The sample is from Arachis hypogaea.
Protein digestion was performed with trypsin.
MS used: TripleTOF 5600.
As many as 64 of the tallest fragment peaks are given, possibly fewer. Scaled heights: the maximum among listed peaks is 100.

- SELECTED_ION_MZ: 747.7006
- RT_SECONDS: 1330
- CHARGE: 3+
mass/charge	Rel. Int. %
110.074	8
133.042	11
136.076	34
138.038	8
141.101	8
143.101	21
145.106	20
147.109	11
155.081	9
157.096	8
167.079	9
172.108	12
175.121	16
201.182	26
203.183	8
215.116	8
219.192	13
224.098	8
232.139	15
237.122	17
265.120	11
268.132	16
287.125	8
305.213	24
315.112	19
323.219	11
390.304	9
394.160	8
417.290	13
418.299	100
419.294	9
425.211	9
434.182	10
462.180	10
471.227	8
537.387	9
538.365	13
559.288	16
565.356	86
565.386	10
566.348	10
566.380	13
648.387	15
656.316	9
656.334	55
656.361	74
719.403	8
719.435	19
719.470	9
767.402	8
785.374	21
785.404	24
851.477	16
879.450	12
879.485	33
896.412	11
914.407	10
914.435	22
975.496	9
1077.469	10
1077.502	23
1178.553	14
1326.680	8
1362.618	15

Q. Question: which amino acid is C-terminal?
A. Arginine (R)

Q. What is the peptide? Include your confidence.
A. [+304.2054]-IFPGC[+57.0215]PSTYEEPAQQGR
Match confidence: near certain

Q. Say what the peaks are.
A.
175.121,y1 +R
232.139,y2 +G
559.288,y5 +AQQ
785.404,y7 +EP
914.435,y8 +E
1077.502,y9 +Y
1178.553,y10 +T
1362.618,y12 +PS
418.299,b1 +[+304.2054]-I
565.356,b2 +F
719.435,b4 +PG
879.485,b5 +C[+57.0215]
215.116,y2-NH3
471.227,y4-NH3
896.412,y8-H2O
390.304,a1
851.477,a5
155.081,int(PG)
265.120,int(TY)
315.112,int(PGC[+57.0215])
394.160,int(TYE)
462.180,int(FPGC[+57.0215])
133.042,immonium C(cam)
136.076,immonium Y
305.213,cleaved tag

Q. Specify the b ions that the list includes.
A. b1, b2, b4 and b5.

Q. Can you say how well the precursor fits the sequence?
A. Since the calculated m/z is 747.7019, the error works out to -1.7 ppm.